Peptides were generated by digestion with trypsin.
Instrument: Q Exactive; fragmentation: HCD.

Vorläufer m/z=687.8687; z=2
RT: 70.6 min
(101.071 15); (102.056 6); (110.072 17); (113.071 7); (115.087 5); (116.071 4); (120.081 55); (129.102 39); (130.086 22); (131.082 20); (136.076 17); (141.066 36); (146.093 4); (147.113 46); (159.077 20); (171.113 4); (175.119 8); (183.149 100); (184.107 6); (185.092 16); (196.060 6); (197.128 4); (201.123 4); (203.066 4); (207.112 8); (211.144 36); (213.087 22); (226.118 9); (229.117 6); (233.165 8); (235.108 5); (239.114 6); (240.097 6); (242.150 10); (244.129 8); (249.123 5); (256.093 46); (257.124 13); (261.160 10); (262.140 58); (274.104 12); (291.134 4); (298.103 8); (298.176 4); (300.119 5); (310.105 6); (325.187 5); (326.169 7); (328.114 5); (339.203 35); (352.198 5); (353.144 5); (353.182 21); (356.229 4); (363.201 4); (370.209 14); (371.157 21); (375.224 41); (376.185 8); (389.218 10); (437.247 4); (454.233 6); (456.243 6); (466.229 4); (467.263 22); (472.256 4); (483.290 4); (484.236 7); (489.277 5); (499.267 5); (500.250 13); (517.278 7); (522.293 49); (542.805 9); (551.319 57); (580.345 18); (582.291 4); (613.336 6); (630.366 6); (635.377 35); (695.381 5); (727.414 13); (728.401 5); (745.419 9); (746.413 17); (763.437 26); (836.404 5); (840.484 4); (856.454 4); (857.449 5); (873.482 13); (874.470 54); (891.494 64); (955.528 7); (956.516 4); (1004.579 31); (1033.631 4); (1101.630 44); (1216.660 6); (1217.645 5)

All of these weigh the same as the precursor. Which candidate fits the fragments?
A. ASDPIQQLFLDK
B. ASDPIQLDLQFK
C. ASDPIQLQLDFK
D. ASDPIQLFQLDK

ASDPIQQLFLDK (A). Counting the matched b and y ions gives 15 for A, 11 for B, 12 for C and 13 for D.

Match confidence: 99%
Fragment matches: immonium Q 101.071, immonium F 120.081, y1-H2O 129.102, y1-NH3 130.086, a2 131.082, b2-H2O 141.066, y1 147.113, b2 159.077, int. PI-CO 183.149, int. DP-CO 185.092, int. LD-CO 201.123, int. SD 203.066, int. PI 211.144, int. DP 213.087, int. LD 229.117, int. LF-CO 233.165, int. IQ 242.150, y2-H2O 244.129, b3-H2O 256.093, int. QQ 257.124, int. LF 261.160, y2 262.140, b3 274.104, int. SDP 300.119, int. DPI 326.169, int. PIQ 339.203, b4-H2O 353.144, int. IQQ 370.209, b4 371.157, y3 375.224, int. FLD 376.185, int. QLF 389.218, y7-H2O++ 437.247, int. DPIQ 454.233, a5 456.243, b5-H2O 466.229, int. PIQQ 467.263, int. IQQL 483.290, b5 484.236, int. QQLF 517.278, y4 522.293, y9-NH3++ 542.805, y9++ 551.319, int. PIQQL 580.345, y5 635.377, int. PIQQLF 727.414, y6-H2O 745.419, y6-NH3 746.413, y6 763.437, y7-H2O 873.482, y7-NH3 874.470, y7 891.494, y8 1004.579, y9 1101.630, y10 1216.660